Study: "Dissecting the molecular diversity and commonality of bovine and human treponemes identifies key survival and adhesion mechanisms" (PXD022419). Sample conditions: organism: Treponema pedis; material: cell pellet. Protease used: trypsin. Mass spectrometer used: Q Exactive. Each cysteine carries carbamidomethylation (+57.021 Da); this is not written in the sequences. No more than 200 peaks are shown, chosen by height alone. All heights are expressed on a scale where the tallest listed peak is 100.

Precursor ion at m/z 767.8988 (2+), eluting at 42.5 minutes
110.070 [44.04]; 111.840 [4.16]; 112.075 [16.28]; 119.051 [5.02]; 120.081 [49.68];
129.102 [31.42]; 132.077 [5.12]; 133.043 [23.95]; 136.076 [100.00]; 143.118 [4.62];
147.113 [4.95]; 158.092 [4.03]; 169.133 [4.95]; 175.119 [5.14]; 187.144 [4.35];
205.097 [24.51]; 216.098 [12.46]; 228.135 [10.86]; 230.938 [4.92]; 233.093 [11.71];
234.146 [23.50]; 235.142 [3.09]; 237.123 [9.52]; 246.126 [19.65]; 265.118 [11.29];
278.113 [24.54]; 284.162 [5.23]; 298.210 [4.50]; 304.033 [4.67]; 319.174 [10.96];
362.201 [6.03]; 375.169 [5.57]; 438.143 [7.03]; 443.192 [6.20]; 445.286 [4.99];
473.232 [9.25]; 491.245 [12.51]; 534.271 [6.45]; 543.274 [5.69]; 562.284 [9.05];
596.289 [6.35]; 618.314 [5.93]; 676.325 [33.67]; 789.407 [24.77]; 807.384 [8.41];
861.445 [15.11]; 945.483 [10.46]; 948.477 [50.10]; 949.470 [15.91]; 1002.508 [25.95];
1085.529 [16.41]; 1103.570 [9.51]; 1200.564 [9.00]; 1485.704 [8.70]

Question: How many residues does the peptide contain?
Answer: It contains 15 residues.

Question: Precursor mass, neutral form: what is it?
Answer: The m/z less the proton mass (1.00728), all multiplied by 2, is 1533.783 Da.

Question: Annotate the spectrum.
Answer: y1 = 147.113, y2 = 234.146, y3 = 362.201, y4 = 491.245, y5 = 562.284, y6 = 676.325, y7 = 789.407, y9 = 945.483, y10 = 1002.508, y11 = 1103.570, b2 = 205.097, y1-18 = 129.102, y4-18 = 473.232, y11-18(2+) = 543.274, y12-17 = 1200.564, TGG internal = 216.098, Imm-F = 120.081

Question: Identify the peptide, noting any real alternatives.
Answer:
1. FGLNTGGVINAEQSK | 99%
Likely also present: YNCLTYVDDAHSSGVLGESGR, 3+, precursor 767.35. Ions: y1 = 175.119, b2 = 278.113, y3 = 319.174, b3 = 438.143, y9 = 861.445, y10 = 948.477, y11 = 1085.529